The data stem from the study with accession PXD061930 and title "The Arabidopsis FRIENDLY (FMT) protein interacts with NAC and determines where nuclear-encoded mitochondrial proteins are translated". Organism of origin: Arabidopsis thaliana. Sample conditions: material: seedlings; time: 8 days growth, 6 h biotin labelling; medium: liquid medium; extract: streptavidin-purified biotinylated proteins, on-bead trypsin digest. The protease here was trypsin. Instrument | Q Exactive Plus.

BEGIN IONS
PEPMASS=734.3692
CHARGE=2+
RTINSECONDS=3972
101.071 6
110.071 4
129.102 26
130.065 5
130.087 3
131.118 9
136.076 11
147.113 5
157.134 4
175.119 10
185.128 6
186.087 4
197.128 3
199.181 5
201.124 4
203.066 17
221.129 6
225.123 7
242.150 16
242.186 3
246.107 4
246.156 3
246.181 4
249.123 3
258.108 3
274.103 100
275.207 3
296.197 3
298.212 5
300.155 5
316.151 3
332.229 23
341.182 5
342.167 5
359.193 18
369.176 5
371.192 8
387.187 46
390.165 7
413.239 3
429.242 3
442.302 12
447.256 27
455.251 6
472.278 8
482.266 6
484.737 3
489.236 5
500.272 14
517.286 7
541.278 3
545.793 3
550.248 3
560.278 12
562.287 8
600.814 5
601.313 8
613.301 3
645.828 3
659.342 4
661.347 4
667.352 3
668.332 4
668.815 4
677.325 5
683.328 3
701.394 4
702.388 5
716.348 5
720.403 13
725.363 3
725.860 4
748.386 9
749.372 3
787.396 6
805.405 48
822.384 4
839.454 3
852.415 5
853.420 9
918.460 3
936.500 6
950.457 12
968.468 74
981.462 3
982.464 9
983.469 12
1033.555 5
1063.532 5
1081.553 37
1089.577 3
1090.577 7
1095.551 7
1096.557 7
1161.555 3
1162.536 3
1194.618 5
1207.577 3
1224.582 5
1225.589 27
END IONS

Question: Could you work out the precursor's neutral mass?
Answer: 1466.724 Da, found by subtracting 1.00728 from the m/z and multiplying the difference by 2.

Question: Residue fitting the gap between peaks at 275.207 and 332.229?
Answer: Measured gap 57.022 versus residue mass 57.021: a match to glycine (G).

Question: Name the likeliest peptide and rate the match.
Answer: SDALLYGSVDN(deam)GKK
Est. probability: 99%
Not ruled out: none in contention

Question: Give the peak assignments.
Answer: b3 274.10, y9 968.47, y8 805.41, b4 387.19, y10 1081.55, y4 447.26, y1-18 129.10, y3 332.23, a4 359.19, b2 203.07, b5 500.27, y9-18 950.46, Y immonium 136.08, y7 748.39, a5 472.28, y5 562.29, internal AL 185.13, y8-18 787.40, b5-18 482.27, internal DAL 300.16, b4-18 369.18, internal ALL 298.21, y1 147.11, y10-18 1063.53, parent-17(2+) 725.86, y6 661.35, internal AL-28 157.13, a3 246.11, y2 275.21, internal DALL 413.24, y1-17 130.09, y9(2+) 484.74, y10(2+) 541.28, parent-18(2+) 725.36

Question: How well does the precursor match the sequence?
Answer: The expected m/z is 734.3699, making the error -1.0 ppm.

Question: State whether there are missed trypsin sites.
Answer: Missed after K13; count 1.